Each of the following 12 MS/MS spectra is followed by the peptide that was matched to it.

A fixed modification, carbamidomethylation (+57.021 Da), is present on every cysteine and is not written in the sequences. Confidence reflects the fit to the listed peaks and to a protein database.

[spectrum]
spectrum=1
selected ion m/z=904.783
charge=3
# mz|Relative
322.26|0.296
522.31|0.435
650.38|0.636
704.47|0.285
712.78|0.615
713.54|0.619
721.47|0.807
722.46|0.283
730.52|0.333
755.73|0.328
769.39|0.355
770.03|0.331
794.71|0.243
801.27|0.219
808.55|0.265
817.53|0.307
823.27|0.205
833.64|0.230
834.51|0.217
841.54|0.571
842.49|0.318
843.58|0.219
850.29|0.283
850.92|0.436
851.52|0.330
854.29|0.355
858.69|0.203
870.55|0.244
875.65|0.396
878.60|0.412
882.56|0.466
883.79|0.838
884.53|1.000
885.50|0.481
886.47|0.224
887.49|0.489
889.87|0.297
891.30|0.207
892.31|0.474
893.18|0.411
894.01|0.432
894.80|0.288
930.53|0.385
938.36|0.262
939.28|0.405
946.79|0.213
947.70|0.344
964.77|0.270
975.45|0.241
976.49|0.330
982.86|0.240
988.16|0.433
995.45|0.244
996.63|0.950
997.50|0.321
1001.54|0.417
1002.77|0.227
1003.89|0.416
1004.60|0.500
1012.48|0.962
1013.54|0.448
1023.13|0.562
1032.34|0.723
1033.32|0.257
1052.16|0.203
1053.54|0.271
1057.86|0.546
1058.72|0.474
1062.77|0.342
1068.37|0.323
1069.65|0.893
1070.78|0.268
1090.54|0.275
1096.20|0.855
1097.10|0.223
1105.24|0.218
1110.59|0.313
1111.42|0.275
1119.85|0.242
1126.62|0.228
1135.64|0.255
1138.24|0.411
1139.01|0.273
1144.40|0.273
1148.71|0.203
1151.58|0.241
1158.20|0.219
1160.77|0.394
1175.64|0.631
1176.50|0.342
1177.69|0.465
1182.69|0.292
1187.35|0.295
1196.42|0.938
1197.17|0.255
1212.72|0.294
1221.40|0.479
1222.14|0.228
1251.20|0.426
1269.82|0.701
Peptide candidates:
1) IGTTAGGHLPYIQDLYQYAQEAFR 99%
PTMs: none; Bond coverage: 12 of 23; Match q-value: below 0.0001
Peaks accounted for: 322.26 = y2 | 522.31 = y4 | 650.38 = y5 | 721.47 = y6 | 884.53 = y7 | 1012.48 = y8 | 1175.64 = y9 | 823.27 = y13^2 | 1221.40 = y21^2 | 808.55 = b9 | 769.39 = b15^2 | 850.92 = b16^2 | 996.63 = b18^2 | 1032.34 = b19^2 | 1096.20 = b20^2 | 1160.77 = b21^2 | 1196.42 = b22^2 | 1269.82 = b23^2 | 1187.35 = b22-18^2 | 722.46 = y6+i | 885.50 = y7+i | 1013.54 = y8+i | 1176.50 = y9+i

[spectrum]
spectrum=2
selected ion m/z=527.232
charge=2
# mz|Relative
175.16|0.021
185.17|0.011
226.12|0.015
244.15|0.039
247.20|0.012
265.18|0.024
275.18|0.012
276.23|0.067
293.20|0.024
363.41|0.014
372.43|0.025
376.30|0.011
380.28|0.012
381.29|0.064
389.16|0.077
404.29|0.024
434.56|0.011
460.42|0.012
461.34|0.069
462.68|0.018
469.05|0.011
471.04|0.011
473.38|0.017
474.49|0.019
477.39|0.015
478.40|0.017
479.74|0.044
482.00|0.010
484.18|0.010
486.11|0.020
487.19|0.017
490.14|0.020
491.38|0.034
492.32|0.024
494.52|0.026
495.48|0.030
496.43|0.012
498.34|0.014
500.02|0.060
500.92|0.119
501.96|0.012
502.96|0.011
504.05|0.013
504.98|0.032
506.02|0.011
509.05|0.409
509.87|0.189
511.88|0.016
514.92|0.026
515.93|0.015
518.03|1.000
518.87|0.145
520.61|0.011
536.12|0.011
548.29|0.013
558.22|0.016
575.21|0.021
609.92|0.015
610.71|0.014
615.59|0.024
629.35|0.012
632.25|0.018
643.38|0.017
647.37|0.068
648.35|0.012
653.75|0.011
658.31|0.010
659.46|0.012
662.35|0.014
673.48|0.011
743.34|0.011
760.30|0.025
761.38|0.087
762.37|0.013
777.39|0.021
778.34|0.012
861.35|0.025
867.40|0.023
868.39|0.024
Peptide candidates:
1) EYNEGGQTR 99%
PTMs: none; Bond coverage: 6 of 8; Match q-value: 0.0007
Peaks accounted for: 175.16 = y1 | 276.23 = y2 | 404.29 = y3 | 461.34 = y4 | 647.37 = y6 | 761.38 = y7 | 381.29 = y7^2 | 293.20 = b2 | 389.16 = b3-18 | 575.21 = b5-18 | 760.30 = b7-18 | 861.35 = b8-18 | 265.18 = a2 | 518.03 = prec-18^2 | 648.35 = y6+i | 762.37 = y7+i

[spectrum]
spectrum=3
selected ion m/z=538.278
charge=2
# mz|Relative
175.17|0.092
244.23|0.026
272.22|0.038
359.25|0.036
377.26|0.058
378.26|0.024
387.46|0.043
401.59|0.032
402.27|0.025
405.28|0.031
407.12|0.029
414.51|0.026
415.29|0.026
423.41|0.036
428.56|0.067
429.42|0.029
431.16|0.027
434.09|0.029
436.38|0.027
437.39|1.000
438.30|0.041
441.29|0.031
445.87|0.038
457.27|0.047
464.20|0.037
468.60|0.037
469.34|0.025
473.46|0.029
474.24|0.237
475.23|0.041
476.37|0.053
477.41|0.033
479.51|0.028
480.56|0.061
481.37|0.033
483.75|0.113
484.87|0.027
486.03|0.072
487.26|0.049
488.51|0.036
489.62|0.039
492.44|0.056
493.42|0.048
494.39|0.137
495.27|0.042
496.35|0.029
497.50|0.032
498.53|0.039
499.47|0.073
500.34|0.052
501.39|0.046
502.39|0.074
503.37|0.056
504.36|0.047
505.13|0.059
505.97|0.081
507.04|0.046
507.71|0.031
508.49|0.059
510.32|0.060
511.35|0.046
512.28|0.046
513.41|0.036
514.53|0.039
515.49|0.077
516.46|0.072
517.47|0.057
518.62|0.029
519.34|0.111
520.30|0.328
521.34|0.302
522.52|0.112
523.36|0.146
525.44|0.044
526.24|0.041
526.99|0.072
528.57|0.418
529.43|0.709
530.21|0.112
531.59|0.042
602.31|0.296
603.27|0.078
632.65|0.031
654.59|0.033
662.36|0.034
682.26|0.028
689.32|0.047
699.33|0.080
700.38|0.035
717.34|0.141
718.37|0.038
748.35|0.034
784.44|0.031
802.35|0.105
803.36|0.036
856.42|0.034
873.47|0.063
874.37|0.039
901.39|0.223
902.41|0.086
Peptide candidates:
1) SDRDSQLVR 99%
PTMs: none; Bond coverage: 6 of 8; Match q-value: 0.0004
Peaks accounted for: 175.17 = y1 | 602.31 = y5 | 717.34 = y6 | 437.39 = y7^2 | 474.24 = b4 | 689.32 = b6 | 802.35 = b7 | 901.39 = b8 | 699.33 = y6-18 | 856.42 = y7-17 | 784.44 = b7-18 | 529.43 = prec-18^2 | 475.23 = b4+i | 603.27 = y5+i | 718.37 = y6+i | 803.36 = b7+i | 902.41 = b8+i

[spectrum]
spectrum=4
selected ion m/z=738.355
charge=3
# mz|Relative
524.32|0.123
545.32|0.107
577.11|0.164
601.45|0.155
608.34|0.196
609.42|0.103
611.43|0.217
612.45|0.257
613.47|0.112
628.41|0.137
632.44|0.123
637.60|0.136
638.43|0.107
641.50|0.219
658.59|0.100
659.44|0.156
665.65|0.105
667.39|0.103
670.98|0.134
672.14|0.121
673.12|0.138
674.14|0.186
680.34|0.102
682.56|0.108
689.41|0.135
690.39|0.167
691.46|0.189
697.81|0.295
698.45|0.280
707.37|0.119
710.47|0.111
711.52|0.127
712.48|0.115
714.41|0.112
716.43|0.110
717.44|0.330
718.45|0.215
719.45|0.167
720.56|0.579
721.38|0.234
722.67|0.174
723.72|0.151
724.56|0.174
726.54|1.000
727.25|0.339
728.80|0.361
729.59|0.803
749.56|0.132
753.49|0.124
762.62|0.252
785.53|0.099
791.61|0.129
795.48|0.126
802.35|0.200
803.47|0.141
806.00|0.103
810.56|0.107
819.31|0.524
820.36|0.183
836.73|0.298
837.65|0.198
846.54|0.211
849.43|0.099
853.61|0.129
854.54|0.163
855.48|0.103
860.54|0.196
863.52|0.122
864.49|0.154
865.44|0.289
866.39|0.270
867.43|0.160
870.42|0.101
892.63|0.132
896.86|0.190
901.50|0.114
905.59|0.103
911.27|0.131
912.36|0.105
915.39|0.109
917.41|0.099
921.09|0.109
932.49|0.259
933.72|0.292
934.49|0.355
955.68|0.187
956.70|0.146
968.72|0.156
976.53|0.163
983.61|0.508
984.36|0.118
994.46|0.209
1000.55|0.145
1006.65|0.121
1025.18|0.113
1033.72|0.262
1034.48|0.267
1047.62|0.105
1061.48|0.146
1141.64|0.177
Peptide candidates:
1) FDSNLLEIESAEEQNFVTK 99%
PTMs: none; Bond coverage: 9 of 18; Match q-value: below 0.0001; Species: Magallana gigas
Peaks accounted for: 608.34 = y5 | 865.44 = y7 | 994.46 = y8 | 641.50 = y11^2 | 697.81 = y12^2 | 762.62 = y13^2 | 690.39 = b6 | 1061.48 = b9 | 860.54 = b15^2 | 983.61 = b17^2 | 577.11 = b5 or y10^2 | 819.31 = b7 or y14^2 | 932.49 = b8 or y16^2 | 609.42 = y5+i

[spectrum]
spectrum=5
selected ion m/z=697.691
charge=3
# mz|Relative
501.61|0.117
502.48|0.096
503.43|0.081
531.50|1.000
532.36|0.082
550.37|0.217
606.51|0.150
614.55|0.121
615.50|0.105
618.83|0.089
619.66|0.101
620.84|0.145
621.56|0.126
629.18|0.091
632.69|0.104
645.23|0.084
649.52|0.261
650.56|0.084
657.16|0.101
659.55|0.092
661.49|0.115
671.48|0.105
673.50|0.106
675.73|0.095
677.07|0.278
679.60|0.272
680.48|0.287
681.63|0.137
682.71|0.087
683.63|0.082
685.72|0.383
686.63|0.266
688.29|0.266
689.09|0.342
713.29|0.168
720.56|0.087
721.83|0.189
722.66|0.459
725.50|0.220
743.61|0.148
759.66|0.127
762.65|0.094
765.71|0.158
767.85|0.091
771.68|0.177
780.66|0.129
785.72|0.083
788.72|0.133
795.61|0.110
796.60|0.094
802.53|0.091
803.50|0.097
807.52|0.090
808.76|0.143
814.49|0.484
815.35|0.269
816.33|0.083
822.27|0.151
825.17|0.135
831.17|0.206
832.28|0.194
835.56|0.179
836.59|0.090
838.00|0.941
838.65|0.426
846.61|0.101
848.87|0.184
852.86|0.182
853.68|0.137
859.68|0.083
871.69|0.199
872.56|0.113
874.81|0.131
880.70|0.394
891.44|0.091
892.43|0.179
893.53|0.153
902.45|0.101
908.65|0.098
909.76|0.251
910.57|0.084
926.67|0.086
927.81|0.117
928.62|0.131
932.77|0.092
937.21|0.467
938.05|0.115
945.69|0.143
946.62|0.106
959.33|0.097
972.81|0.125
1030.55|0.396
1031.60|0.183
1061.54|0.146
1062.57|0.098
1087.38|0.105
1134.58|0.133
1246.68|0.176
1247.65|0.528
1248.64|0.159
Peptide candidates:
1) AFIVTHYPTPEDAVDFLR 99%
PTMs: none; Bond coverage: 10 of 17; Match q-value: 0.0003
Peaks accounted for: 550.37 = y4 | 649.52 = y5 | 720.56 = y6 | 835.56 = y7 | 1061.54 = y9 | 531.50 = y9^2 | 780.66 = y13^2 | 831.17 = y14^2 | 880.70 = y15^2 | 937.21 = y16^2 | 1030.55 = b9 | 902.45 = b16^2 | 814.49 = b7-18 | 650.56 = y5+i | 815.35 = b7-18+i | 836.59 = y7+i | 1031.60 = b9+i | 1062.57 = y9+i

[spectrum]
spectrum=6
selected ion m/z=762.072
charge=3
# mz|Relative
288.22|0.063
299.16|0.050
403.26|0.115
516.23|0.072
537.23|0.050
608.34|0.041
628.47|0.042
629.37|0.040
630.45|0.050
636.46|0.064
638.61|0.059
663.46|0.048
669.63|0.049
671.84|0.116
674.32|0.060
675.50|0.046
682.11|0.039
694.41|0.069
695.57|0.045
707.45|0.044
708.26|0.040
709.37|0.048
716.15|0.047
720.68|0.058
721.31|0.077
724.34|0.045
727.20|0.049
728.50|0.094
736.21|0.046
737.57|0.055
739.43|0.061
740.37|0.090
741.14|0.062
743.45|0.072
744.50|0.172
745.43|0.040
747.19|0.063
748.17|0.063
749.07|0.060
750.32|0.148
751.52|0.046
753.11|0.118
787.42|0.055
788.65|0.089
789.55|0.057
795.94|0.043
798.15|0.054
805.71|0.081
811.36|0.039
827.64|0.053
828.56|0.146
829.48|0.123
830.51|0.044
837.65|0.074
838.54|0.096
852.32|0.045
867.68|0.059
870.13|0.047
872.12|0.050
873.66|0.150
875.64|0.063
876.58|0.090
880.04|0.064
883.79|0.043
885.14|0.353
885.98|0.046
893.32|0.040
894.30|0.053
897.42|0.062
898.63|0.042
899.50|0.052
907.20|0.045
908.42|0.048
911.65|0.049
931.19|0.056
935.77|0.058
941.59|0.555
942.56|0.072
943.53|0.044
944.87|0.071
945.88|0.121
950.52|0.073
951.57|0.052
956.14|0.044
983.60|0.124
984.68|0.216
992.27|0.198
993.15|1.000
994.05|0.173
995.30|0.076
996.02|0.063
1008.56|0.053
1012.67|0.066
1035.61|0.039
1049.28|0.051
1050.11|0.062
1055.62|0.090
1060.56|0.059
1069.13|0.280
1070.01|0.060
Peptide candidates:
1) GENISELQDTIAALAEILDLR 99%
PTMs: none; Bond coverage: 7 of 20; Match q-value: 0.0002
Peaks accounted for: 288.22 = y2 | 403.26 = y3 | 516.23 = y4 | 743.45 = b7 | 671.84 = b13^2 | 728.50 = b14^2 | 885.14 = b17^2 | 941.59 = b18^2 | 1055.62 = b20^2 | 740.37 = y6-18 | 983.60 = y18-18^2

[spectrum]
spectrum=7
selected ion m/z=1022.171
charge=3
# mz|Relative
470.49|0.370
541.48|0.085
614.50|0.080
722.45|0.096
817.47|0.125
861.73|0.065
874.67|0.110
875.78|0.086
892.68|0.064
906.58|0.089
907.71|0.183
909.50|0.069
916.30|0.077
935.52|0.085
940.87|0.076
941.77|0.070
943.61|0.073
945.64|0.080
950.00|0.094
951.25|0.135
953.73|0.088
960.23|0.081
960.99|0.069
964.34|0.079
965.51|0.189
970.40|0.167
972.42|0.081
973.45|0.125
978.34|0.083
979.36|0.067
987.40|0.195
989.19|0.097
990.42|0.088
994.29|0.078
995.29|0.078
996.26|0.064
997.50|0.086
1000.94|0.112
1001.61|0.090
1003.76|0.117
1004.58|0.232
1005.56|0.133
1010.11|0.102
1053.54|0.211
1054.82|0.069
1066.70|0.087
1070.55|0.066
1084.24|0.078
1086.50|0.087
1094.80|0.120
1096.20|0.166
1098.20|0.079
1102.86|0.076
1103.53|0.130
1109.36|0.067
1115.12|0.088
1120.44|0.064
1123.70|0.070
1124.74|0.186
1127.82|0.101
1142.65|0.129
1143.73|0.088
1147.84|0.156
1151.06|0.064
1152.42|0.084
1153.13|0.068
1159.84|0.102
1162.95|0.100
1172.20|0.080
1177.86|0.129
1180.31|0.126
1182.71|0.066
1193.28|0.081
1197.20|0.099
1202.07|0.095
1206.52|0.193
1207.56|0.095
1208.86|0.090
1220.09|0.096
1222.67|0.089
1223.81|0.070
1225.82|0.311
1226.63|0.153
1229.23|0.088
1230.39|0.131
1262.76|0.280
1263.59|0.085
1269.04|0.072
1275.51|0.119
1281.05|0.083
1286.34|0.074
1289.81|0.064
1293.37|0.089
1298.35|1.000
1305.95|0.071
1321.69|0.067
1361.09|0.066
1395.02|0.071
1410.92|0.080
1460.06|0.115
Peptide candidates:
1) LGDQDFFFGDSPTSLDAMVFGYIAPLIK 90%
PTMs: none; Bond coverage: 9 of 27; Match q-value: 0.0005
Peaks accounted for: 470.49 = y4 | 541.48 = y5 | 817.47 = y7 | 874.67 = y8 | 1269.04 = y23^2 | 970.40 = b8 | 1142.65 = b10 | 907.71 = b17^2 | 1096.20 = b20^2 | 1124.74 = b21^2 | 1262.76 = b23^2 | 1298.35 = b24^2 | 1460.06 = b27^2 | 1004.58 = y9-17 | 1005.56 = y9-17+i | 1143.73 = b10+i

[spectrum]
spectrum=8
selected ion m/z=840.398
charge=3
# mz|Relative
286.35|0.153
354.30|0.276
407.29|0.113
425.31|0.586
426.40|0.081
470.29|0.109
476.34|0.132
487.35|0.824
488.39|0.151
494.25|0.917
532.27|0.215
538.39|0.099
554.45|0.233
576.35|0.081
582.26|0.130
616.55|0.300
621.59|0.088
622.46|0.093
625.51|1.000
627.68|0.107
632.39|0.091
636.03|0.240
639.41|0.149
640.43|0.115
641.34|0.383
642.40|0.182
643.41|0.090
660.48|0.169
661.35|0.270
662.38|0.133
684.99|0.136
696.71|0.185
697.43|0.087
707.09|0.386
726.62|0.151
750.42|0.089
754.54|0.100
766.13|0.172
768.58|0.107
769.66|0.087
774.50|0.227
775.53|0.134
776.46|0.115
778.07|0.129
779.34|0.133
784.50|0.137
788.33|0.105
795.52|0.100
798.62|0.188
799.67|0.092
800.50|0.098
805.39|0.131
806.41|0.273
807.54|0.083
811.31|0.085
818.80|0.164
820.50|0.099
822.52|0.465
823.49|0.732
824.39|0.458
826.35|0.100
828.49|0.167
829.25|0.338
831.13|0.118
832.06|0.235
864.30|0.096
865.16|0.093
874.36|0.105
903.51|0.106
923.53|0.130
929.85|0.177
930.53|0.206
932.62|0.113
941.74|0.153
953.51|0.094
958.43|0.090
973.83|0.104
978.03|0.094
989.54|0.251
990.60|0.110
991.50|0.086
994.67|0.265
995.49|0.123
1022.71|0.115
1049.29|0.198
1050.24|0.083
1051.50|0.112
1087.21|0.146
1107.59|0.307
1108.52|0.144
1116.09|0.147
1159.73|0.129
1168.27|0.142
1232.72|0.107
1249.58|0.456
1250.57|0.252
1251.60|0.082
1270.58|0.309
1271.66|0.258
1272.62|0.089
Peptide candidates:
1) ALYKYPQNEYPYSQLENENR 99%
PTMs: none; Bond coverage: 12 of 19; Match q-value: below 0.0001
Peaks accounted for: 532.27 = y4 | 661.35 = y5 | 774.50 = y6 | 989.54 = y8 | 1249.58 = y10 | 625.51 = y10^2 | 707.09 = y11^2 | 828.49 = y13^2 | 1022.71 = y16^2 | 1168.27 = y18^2 | 476.34 = b4 | 639.41 = b5 | 1107.59 = b9 | 554.45 = b9^2 | 1270.58 = b10 | 636.03 = b10^2 | 766.13 = b12^2 | 994.67 = b16^2 | 1051.50 = b17^2 | 1116.09 = b18^2 | 662.38 = y5+i | 775.53 = y6+i | 990.60 = y8+i | 1108.52 = b9+i | 1250.57 = y10+i | 1271.66 = b10+i

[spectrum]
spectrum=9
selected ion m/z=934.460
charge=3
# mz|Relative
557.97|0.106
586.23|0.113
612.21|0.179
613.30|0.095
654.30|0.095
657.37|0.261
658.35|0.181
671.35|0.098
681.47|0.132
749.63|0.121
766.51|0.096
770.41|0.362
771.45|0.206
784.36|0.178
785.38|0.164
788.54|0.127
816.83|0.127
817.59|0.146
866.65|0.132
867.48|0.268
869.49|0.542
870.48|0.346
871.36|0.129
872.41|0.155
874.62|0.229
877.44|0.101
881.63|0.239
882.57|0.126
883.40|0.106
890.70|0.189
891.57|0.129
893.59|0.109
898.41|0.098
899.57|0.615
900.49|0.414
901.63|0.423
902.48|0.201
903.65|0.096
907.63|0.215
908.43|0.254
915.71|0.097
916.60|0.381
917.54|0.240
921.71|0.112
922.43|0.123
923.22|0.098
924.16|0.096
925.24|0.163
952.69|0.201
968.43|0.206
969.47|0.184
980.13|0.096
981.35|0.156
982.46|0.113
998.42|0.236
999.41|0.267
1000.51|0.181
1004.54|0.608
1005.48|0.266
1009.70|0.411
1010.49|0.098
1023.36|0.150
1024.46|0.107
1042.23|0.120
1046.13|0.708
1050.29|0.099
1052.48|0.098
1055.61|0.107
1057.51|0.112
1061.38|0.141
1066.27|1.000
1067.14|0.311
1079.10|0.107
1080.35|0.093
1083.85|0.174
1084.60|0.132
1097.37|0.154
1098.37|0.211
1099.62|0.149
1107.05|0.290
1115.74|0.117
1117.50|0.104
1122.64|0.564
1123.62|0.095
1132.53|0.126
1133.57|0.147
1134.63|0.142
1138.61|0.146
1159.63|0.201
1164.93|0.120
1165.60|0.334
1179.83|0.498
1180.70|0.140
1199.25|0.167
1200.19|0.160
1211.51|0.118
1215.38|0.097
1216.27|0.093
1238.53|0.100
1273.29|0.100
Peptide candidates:
1) AADDANILNGVYSHEVQPLIENGYAK 99%
PTMs: none; Bond coverage: 11 of 25; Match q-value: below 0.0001
Peaks accounted for: 907.63 = y8 | 1004.54 = y9 | 1132.53 = y10 | 749.63 = y13^2 | 874.62 = y15^2 | 952.69 = y17^2 | 1009.70 = y18^2 | 1066.27 = y19^2 | 1122.64 = y20^2 | 1179.83 = y21^2 | 1215.38 = y22^2 | 671.35 = b7 | 784.36 = b8 | 898.41 = b9 | 899.57 = b17^2 | 1005.48 = y9+i

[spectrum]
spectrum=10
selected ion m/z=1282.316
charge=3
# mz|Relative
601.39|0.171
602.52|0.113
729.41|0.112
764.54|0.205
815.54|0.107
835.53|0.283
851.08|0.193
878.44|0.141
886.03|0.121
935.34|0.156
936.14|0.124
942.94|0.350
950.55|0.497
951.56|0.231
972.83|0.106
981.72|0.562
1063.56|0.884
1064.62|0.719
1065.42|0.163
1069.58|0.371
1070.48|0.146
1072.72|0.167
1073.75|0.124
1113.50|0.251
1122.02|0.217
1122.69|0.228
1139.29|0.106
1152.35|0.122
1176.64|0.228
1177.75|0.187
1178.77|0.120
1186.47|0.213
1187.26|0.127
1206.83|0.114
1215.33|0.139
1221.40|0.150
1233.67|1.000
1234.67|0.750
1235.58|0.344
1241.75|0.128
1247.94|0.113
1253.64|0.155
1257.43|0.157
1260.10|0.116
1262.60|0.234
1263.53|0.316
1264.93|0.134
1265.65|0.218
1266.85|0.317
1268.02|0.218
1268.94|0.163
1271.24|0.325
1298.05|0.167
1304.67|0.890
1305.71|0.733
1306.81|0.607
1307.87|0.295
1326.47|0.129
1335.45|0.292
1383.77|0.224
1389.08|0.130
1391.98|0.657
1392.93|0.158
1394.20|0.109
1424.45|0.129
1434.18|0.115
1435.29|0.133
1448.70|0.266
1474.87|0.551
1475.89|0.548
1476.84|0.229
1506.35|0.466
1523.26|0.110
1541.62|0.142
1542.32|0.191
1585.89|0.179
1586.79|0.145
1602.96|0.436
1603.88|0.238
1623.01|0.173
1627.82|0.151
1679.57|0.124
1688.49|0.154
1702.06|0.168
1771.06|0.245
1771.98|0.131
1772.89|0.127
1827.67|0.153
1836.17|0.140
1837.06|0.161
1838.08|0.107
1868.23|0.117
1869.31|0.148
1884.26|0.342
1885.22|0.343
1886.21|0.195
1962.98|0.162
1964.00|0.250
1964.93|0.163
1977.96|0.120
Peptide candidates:
1) LPDGSVSHEFPVTFNAANPYVQGIAGILDAYQNAIR 99%
PTMs: none; Bond coverage: 17 of 35; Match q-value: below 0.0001
Peaks accounted for: 601.39 = y5 | 764.54 = y6 | 835.53 = y7 | 950.55 = y8 | 1063.56 = y9 | 1176.64 = y10 | 1233.67 = y11 | 1304.67 = y12 | 1474.87 = y14 | 1602.96 = y15 | 1702.06 = y16 | 981.72 = y18^2 | 1389.08 = y26^2 | 1688.49 = y31^2 | 1069.58 = b10 | 1265.65 = b12 | 1627.82 = b15 | 942.94 = b18^2 | 1072.72 = b20^2 | 1122.02 = b21^2 | 1186.47 = b22^2 | 1271.24 = b24^2 | 1335.45 = b26^2 | 1391.98 = b27^2 | 1541.62 = b30^2 | 1623.01 = b31^2 | 1836.17 = b35^2 | 1585.89 = y15-17 | 1962.98 = b19-18 | 951.56 = y8+i | 1064.62 = y9+i | 1070.48 = b10+i | 1177.75 = y10+i | 1234.67 = y11+i | 1305.71 = y12+i | 1475.89 = y14+i | 1586.79 = y15-17+i | 1603.88 = y15+i

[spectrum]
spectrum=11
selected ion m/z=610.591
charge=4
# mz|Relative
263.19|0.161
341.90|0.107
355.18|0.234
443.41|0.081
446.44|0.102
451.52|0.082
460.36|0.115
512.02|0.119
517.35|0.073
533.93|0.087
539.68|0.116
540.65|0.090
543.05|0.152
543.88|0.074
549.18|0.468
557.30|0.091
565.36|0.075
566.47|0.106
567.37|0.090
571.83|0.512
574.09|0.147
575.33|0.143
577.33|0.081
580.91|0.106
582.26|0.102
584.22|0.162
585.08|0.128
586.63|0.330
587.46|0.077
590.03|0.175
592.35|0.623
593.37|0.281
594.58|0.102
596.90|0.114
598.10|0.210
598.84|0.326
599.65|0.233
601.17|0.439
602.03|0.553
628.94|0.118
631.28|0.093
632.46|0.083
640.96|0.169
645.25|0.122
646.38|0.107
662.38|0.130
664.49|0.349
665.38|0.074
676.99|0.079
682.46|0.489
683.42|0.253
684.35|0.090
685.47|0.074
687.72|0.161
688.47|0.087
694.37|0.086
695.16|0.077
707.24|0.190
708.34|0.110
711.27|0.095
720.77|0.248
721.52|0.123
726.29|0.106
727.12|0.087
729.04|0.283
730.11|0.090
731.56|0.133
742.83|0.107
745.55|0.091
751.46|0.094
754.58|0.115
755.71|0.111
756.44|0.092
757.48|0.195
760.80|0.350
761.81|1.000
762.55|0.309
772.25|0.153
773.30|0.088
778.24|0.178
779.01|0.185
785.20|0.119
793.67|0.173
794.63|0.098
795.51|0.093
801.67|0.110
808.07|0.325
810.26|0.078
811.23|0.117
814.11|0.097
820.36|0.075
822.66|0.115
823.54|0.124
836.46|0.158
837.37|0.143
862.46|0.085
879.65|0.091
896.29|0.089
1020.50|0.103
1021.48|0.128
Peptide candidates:
1) GVGPEKDHVFLQLSHLPPEVLK 99%
PTMs: none; Bond coverage: 7 of 21; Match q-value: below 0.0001
Peaks accounted for: 682.46 = y6 | 687.72 = y12^2 | 760.80 = y13^2 | 761.81 = y20^3 | 820.36 = b8 | 460.36 = b9^2 | 533.93 = b10^2 | 754.58 = b14^2 | 549.18 = b15^3 | 586.63 = y15^3 or b16^3

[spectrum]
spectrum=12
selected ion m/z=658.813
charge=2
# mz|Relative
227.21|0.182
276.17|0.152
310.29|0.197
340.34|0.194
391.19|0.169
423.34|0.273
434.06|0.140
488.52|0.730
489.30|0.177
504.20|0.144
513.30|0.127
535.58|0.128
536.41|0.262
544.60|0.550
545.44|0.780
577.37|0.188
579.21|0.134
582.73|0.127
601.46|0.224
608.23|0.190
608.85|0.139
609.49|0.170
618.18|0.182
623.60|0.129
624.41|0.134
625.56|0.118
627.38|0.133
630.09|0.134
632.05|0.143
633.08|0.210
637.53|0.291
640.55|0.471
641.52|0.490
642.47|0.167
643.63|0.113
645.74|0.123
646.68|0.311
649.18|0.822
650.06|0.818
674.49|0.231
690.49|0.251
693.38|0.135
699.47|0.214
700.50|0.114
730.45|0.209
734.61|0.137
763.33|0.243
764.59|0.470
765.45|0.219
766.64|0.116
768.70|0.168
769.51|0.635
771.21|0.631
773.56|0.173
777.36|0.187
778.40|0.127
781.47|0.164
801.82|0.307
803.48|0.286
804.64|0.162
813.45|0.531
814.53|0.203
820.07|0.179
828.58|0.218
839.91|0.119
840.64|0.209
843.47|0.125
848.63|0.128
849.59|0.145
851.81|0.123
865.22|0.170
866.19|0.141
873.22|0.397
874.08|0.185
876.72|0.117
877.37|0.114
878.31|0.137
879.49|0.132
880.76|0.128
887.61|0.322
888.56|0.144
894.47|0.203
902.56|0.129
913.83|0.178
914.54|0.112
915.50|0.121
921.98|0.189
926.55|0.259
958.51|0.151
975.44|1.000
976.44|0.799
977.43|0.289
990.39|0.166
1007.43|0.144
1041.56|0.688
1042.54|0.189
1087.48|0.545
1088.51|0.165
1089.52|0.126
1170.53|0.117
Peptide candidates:
1) DCDLNYLLYK 99%
PTMs: only the fixed ones; Bond coverage: 9 of 9; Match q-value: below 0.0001
Peaks accounted for: 310.29 = y2 | 423.34 = y3 | 536.41 = y4 | 699.47 = y5 | 813.45 = y6 | 926.55 = y7 | 1041.56 = y8 | 601.46 = y9^2 | 276.17 = b2 | 391.19 = b3 | 504.20 = b4 | 618.18 = b5 | 894.47 = b7 | 1007.43 = b8 | 1170.53 = b9 | 763.33 = b6-18 | 877.37 = b7-17 | 990.39 = b8-17 | 700.50 = y5+i | 814.53 = y6+i | 1042.54 = y8+i

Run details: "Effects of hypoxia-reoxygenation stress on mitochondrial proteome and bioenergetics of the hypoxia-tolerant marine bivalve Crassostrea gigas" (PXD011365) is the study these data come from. The origin of the sample is Magallana gigas. Peptides were produced with trypsin as the protease. Fragments were measured at unit resolution, so match them within 0.5 m/z.